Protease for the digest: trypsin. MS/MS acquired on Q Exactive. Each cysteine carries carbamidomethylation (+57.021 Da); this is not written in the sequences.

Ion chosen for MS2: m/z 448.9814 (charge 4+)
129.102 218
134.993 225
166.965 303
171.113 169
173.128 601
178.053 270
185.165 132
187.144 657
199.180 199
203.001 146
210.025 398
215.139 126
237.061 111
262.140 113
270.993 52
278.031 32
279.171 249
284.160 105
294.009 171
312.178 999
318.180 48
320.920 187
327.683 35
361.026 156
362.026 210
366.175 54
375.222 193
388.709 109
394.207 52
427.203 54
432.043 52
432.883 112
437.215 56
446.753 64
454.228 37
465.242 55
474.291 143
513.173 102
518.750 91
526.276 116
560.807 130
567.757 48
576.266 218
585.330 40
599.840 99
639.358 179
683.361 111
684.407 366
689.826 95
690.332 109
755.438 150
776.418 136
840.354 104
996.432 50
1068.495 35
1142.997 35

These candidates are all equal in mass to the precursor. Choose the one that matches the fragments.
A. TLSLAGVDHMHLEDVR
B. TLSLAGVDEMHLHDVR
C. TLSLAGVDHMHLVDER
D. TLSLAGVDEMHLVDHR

Result: D, TLSLAGVDEMHLVDHR. Matched ions (b and y): 4 for A, 9 for B, 4 for C and 11 for D.

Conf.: 0.99
Marked peaks:
y2: 312.18
y3: 427.20
y4: 526.28
y5: 639.36
y6: 776.42
y6++: 388.71
y7++: 454.23
y8++: 518.75
y9++: 576.27
y12++: 689.83
b2: 215.14
y9-NH3++: 567.76
b3-H2O: 284.16
a2: 187.14
internal HLVD: 465.24
internal DEMH: 513.17
y12++ iso1: 690.33